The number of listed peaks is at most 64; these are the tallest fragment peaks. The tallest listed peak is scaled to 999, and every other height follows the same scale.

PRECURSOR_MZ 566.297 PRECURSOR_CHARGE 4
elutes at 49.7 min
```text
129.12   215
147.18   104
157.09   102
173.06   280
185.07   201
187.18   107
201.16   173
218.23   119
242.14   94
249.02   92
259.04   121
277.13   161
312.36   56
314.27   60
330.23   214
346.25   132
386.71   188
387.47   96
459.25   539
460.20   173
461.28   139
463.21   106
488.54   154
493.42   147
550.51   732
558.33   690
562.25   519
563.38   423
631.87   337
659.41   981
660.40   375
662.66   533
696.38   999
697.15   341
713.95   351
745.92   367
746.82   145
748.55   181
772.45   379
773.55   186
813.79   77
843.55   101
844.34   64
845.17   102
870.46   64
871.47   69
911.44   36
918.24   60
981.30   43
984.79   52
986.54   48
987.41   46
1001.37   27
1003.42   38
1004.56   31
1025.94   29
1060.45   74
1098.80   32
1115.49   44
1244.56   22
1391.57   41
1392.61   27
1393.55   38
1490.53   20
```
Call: M[+15.9949]EEEIRQQSDEVLTVIKAK (confident, 99%)
PTMs: oxidation on M1 | Elemental formula: C95H164N26O35S | Theoretical neutral mass: 2261.1573 Da | Intensity explained: 59% | Measured neutral mass: 2261.159 Da
Peak identities:
147.18 y1
218.23 y2
346.25 y3
459.25 y4
558.33 y5
659.41 y6
330.23 y6^2
772.45 y7
386.71 y7^2
871.47 y8
1115.49 y10
662.66 y17^3
277.13 b2
1060.45 b8
631.87 b10^2
1391.57 b11
696.38 b11^2
1490.53 b12
745.92 b12^2
129.12 y1-H2O
201.16 y2-NH3
259.04 b2-H2O
1244.56 b10-H2O
249.02 a2
460.20 y4 13C
660.40 y6 13C
773.55 y7 13C
1392.61 b11 13C

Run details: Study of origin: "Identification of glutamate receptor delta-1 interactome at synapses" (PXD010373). Species sampled: Mus musculus. Sample conditions: strain: Swiss; material: brain synaptic membrane fraction; time: postnatal day 15; extract: immunoprecipitation, on-bead tryptic digest. The peptides result from digestion with trypsin. Acquisition details: instrument Orbitrap Fusion Lumos, fragmentation HCD. Fragments were measured at unit resolution, so match them within 0.5 m/z.